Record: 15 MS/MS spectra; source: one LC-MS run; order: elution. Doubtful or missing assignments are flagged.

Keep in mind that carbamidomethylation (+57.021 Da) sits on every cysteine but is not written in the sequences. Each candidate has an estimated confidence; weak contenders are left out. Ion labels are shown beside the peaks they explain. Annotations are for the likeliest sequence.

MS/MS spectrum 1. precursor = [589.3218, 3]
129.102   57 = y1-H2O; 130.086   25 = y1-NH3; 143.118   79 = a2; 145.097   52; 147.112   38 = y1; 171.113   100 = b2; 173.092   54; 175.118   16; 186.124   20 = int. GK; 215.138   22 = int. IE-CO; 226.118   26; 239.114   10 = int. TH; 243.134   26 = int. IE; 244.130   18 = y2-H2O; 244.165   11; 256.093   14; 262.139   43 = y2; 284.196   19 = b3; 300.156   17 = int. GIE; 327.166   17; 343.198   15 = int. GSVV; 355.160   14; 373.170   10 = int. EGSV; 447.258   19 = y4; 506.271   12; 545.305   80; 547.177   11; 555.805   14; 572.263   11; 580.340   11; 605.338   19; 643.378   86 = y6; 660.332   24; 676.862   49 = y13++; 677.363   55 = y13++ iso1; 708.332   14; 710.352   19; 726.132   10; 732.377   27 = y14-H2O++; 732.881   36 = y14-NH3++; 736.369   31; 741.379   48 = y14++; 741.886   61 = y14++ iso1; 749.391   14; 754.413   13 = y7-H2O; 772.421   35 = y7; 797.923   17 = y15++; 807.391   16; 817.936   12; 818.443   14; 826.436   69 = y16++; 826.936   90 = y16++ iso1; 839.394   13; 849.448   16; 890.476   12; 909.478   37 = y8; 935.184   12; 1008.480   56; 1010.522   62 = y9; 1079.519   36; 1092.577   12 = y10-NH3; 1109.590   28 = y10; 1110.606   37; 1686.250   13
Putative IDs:
#1 IGIEGSVVTHEPVGKDK isolated at M+1, confident
PTMs: none
Theoretical neutral mass: 1763.9418 Da
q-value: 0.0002

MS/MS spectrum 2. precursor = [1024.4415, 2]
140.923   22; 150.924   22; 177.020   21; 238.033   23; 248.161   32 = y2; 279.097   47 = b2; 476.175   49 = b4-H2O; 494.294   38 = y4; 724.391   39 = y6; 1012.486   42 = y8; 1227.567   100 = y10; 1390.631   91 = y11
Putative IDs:
#1 YDNTYYSQCQTEFVTK isolated at M+1, fairly confident
PTMs: only the fixed ones
Theoretical neutral mass: 2045.8677 Da
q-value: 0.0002

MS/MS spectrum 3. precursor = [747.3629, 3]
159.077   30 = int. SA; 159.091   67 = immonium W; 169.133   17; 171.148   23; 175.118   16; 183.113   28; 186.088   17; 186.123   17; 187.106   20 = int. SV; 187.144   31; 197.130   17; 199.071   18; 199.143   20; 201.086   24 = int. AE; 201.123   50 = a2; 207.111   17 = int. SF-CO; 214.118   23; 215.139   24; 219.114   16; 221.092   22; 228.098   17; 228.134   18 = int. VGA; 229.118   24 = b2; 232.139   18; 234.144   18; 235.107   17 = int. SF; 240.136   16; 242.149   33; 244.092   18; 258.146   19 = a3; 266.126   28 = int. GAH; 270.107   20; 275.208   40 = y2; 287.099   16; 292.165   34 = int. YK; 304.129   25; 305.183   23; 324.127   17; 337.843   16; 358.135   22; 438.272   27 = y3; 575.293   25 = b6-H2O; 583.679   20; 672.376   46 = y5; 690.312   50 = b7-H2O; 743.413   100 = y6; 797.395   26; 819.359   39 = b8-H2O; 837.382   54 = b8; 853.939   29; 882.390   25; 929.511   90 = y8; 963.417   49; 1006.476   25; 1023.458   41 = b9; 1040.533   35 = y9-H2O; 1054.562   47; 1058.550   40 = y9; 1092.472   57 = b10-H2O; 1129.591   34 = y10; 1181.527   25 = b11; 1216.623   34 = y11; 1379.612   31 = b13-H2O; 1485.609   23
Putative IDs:
#1 EVGAHVDEWSAESVASFYKK isolated at M+1, confident
PTMs: none
Theoretical neutral mass: 2238.0593 Da
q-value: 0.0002

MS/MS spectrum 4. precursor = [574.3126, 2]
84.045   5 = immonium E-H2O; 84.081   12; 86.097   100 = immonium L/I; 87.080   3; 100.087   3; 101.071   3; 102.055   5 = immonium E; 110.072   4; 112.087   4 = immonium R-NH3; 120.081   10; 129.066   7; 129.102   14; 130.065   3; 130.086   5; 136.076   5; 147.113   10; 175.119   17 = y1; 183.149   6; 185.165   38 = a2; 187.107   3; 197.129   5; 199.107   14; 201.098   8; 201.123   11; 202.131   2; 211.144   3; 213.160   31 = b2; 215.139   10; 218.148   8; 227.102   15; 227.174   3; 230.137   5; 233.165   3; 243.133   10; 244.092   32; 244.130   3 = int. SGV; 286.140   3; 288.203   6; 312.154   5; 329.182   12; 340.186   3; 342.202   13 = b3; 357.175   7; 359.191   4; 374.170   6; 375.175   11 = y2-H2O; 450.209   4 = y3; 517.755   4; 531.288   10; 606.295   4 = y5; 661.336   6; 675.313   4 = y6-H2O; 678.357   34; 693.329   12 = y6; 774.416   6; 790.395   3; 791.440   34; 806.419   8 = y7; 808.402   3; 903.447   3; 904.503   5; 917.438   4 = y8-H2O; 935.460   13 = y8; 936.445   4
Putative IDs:
#1 VLEISGVGW[+31.9898]R, fairly confident
PTMs: dioxidation on W9
Theoretical neutral mass: 1146.6033 Da
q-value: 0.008

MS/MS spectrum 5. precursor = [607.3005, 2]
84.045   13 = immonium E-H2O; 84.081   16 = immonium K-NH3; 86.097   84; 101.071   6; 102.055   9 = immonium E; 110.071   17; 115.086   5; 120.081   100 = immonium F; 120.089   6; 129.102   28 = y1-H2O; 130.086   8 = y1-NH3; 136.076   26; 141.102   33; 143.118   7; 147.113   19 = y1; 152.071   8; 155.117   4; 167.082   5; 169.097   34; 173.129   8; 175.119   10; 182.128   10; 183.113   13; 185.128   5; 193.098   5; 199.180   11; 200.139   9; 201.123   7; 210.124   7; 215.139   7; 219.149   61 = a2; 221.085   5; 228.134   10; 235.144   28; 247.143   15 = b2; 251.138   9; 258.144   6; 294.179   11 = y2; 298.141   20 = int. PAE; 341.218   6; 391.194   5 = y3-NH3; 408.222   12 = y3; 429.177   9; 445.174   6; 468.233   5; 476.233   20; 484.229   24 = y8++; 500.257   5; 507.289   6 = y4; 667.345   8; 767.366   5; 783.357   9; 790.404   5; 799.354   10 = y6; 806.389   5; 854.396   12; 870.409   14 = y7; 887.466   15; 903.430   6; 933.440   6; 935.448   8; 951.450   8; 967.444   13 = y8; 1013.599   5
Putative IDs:
#1 FVPAEM[+31.9898]VNFK, fairly confident
PTMs: dioxidation on M6
Theoretical neutral mass: 1212.5849 Da
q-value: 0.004

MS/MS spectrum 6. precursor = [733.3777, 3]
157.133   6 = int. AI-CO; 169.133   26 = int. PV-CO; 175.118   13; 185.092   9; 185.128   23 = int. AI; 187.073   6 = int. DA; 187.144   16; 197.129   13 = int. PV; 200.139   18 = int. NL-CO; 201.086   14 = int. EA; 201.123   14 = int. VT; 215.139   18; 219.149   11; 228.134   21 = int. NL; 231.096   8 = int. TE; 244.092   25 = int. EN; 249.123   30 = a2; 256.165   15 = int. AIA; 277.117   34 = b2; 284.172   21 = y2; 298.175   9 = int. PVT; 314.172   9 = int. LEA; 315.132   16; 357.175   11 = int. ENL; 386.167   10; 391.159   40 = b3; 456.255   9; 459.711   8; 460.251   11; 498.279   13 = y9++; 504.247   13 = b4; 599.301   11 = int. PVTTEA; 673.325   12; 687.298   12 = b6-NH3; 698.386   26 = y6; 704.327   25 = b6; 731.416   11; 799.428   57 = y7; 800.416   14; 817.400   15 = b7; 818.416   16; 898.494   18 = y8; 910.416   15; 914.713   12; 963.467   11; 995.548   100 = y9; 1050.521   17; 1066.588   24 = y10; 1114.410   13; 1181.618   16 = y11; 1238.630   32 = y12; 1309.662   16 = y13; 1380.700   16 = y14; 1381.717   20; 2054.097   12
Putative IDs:
#1 FENLEAIAAGDAPVTTEAIHK isolated at M+1, confident
PTMs: none
Theoretical neutral mass: 2196.1063 Da
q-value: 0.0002

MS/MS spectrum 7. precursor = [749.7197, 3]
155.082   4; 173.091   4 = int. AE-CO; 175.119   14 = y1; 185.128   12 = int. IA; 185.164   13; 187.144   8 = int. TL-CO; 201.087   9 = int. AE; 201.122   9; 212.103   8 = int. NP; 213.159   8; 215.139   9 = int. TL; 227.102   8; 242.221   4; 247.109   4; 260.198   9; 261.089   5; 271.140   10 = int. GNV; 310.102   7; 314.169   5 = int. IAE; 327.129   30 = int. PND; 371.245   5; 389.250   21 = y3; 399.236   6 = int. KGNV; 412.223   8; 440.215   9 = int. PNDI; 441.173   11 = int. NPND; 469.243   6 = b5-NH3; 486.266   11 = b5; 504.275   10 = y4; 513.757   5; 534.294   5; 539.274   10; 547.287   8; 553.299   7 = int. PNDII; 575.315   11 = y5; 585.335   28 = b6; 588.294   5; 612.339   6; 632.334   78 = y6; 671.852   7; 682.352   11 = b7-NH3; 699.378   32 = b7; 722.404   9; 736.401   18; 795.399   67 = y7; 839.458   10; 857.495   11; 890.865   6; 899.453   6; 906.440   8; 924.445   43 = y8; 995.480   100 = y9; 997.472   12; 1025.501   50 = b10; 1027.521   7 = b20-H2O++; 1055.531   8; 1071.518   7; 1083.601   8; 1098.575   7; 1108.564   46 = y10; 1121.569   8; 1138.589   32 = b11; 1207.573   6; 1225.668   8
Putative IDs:
#1 SKGNVVNPNDIIAEYGADTLR isolated at M+1, confident
PTMs: none
Theoretical neutral mass: 2245.1339 Da
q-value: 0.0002

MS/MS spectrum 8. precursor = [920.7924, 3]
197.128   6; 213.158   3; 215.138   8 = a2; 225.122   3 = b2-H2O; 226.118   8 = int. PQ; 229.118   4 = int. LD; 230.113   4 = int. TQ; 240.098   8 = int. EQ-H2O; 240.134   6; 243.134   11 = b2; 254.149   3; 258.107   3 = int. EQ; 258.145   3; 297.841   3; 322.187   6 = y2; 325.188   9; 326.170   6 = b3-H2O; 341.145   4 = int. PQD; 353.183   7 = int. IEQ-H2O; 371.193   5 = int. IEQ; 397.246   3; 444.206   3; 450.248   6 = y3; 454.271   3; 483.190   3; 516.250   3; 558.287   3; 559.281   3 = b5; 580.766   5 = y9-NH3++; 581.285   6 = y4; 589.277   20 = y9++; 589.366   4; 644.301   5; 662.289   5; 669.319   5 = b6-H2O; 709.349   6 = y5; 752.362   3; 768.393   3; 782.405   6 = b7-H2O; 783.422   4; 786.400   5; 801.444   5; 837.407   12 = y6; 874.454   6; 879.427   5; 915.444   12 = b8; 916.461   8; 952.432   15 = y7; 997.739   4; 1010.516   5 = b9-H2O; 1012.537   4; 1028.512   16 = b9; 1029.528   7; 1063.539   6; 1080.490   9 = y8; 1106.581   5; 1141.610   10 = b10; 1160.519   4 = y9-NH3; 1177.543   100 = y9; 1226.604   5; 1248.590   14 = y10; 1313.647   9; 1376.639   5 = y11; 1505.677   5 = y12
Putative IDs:
#1 EITQSQLDLLIEQAPQDQQMQFR isolated at M+1, confident
PTMs: none
Theoretical neutral mass: 2758.3596 Da
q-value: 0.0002

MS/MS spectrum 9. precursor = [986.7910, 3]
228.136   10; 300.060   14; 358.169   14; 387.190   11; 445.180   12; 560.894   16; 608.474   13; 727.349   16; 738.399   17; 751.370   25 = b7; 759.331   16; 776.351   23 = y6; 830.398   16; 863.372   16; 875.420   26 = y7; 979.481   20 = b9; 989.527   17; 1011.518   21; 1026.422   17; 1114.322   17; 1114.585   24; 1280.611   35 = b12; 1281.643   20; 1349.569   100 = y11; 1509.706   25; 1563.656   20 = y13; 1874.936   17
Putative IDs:
#1 TQALEHAVETAEIDVPDMMVEEEVDR isolated at M+2, fairly confident
PTMs: none
Theoretical neutral mass: 2955.3478 Da
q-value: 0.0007

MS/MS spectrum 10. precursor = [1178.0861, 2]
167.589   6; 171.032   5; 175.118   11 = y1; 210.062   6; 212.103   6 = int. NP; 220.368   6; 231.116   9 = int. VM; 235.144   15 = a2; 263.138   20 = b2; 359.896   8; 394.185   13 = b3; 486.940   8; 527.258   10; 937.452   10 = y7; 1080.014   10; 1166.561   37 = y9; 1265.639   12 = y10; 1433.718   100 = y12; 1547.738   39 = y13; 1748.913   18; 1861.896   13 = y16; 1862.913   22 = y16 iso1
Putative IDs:
#1 YVMVNSLNPAVTQATQWFER isolated at M+1, fairly confident
PTMs: none
Theoretical neutral mass: 2353.1525 Da
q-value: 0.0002

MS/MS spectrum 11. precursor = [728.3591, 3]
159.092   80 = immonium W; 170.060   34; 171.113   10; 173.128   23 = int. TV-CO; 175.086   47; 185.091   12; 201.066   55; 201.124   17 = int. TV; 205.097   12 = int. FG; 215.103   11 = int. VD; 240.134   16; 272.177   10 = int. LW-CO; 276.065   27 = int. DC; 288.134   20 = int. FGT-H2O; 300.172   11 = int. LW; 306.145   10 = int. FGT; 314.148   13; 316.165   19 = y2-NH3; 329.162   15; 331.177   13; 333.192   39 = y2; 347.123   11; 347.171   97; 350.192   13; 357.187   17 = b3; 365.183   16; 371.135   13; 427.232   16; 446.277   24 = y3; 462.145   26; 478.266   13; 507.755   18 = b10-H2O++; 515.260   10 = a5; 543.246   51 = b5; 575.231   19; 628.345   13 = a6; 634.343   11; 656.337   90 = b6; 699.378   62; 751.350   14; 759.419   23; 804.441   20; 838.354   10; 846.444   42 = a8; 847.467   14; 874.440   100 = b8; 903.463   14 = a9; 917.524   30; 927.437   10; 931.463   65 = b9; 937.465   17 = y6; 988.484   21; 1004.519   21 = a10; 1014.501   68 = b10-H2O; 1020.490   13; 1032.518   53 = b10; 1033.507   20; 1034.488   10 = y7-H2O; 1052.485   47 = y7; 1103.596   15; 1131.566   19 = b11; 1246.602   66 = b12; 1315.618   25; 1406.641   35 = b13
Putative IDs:
#1 AERGELAFGTVDCW[+31.9898]LLWK, leaning
#2 AERGELAFGTVDCWLLW[+31.9898]K, doubtful
Localization is not certain.

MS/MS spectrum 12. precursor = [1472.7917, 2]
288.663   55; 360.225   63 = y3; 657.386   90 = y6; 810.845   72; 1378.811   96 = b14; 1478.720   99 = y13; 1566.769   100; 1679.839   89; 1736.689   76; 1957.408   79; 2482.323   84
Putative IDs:
#1 KVAPLTGSAEVLVLSPEFFDDAPSIVNK isolated at M+1, tentative

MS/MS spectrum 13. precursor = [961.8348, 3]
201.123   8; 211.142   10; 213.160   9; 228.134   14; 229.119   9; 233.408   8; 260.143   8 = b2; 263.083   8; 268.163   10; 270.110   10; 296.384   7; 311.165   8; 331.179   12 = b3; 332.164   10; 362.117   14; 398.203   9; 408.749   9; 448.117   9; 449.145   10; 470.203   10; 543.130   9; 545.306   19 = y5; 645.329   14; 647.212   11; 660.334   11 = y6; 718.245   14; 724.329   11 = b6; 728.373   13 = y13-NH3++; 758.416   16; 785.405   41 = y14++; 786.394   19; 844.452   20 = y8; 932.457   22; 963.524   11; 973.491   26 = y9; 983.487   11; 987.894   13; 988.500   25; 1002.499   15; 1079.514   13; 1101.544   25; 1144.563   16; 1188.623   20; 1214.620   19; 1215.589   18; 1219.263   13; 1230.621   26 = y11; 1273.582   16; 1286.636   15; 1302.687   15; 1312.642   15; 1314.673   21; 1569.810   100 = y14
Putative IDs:
#1 MKAYETMFVLVPELEKEAIDAEVAR isolated at M+1, fairly confident
PTMs: none
Theoretical neutral mass: 2881.4606 Da
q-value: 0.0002

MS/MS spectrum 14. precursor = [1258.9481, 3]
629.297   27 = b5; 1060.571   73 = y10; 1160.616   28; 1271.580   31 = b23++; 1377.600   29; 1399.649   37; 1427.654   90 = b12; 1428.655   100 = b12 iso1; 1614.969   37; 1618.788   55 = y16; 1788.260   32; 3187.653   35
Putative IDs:
#1 ERDLDGFNYFGIPSACVVLGESDAVAELIEATASR isolated at M+3, tentative

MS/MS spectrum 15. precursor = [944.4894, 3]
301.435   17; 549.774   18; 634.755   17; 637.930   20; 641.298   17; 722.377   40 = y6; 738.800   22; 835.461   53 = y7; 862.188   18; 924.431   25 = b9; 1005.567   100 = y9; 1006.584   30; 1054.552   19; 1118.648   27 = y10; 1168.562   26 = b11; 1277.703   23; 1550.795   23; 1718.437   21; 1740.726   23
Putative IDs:
#1 TSSGYSLLDLMIGSEGTLGIITEMTLK isolated at M+1, tentative

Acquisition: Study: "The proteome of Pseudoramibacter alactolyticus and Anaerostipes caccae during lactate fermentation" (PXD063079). Organisms in this study: Anaerostipes caccae and Pseudoramibacter alactolyticus. Conditions of this sample: material: cells; time: mid-exponential phase. Protease: trypsin. MS2 spectra: HCD, acquired on Q Exactive.